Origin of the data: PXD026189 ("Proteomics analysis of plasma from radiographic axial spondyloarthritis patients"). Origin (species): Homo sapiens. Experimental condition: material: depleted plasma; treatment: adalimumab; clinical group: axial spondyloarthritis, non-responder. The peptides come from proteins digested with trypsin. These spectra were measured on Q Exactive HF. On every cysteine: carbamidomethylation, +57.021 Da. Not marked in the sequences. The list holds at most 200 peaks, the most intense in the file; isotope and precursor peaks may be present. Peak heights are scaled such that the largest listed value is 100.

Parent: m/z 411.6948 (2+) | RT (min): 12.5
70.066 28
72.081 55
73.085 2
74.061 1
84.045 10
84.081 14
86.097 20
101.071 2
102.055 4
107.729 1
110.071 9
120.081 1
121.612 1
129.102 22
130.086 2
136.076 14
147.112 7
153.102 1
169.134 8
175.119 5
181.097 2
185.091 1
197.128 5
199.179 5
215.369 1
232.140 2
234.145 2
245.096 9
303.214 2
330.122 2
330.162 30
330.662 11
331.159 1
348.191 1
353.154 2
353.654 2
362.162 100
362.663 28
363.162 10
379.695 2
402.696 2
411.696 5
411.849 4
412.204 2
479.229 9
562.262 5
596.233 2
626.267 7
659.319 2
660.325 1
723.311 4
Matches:
  VPM(+15.99)MNSK (fairly high, 95%)
Share of listed intensity explained: 80%
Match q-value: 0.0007
From protein: Plasma protease C1 inhibitor (SERPING1, P05155)
Precursor neutral mass: 821.375 Da
Ion assignments:
y1+	147.112
y2+	234.145
y3+	348.191
y4+	479.229
y5+	626.267
y6+	723.311
y6++	362.162
b2+	197.128
y1-H2O+	129.102
y1-NH3+	130.086
y3-NH3+	331.159
y5-CH4SO+	562.262
y6-CH4SO+	659.319
y6-CH4SO++	330.162
y6-H2O++	353.154
a2+	169.134
precursor-CH4SO++	379.695
precursor-H2O++	402.696
precursor++	411.696
internal PM(+15.99)	245.096
imm P	70.066
imm V	72.081
imm K-NH3	84.081
imm V 13C	73.085
y6-CH4SO++ 13C	330.662
y6++ 13C	362.663
y6++ 13C2	363.162
y6-CH4SO+ 13C	660.325